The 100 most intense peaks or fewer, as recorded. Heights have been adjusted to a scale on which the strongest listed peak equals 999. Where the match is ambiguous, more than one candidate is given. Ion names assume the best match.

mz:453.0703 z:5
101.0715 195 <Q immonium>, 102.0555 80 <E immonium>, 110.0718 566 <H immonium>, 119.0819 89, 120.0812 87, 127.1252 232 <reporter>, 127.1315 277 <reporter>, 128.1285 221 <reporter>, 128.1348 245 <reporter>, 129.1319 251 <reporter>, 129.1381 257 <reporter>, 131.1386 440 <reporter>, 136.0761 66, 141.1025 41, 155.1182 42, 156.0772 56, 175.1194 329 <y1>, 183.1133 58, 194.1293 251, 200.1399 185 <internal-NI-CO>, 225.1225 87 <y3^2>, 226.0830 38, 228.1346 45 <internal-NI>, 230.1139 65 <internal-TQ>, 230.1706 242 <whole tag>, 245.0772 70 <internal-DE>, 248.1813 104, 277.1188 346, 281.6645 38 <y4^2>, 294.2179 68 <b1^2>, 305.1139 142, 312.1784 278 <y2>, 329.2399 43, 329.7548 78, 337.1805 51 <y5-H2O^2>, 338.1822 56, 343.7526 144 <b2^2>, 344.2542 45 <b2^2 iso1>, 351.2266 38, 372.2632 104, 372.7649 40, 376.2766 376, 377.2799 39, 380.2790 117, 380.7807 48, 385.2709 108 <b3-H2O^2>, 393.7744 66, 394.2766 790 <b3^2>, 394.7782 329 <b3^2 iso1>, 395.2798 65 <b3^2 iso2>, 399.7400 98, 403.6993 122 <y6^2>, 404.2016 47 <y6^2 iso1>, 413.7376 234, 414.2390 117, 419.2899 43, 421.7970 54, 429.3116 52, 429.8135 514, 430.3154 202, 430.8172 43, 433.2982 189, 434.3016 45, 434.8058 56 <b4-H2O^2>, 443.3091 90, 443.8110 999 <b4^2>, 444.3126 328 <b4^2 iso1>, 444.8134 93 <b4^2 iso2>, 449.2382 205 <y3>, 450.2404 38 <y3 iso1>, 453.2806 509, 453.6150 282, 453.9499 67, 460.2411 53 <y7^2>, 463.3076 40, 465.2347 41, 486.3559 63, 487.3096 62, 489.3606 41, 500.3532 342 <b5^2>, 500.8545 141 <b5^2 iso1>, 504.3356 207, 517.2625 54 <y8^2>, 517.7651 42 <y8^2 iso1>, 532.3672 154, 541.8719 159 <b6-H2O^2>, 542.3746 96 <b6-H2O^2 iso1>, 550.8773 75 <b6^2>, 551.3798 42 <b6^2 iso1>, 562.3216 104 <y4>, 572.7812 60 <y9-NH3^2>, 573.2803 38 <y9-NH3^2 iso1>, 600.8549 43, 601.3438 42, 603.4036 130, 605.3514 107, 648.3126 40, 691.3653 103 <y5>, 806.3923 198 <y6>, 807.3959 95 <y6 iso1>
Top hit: (tmt)-K(tmt)VTVITQNIDELHHR - 99%
Elemental formula: C94[13C]8H171N27[15N]2O28
Mass error: +4.1 ppm
Bonds covered: 14 of 14
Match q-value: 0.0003
Protein match: NAD-dependent protein deacylase sirtuin-5, mitochondrial (SIRT5, I3JGQ0)
Residues: 126-140
Protein's organism: Oreochromis niloticus
Precursor neutral mass: 2260.315 Da
Order taken from the database: none

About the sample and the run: Taxon: Oreochromis niloticus niloticus. Recorded for this sample: fraction: 5. Proteolysis was carried out with trypsin. Spectra from Q Exactive, fragmentation method HCD.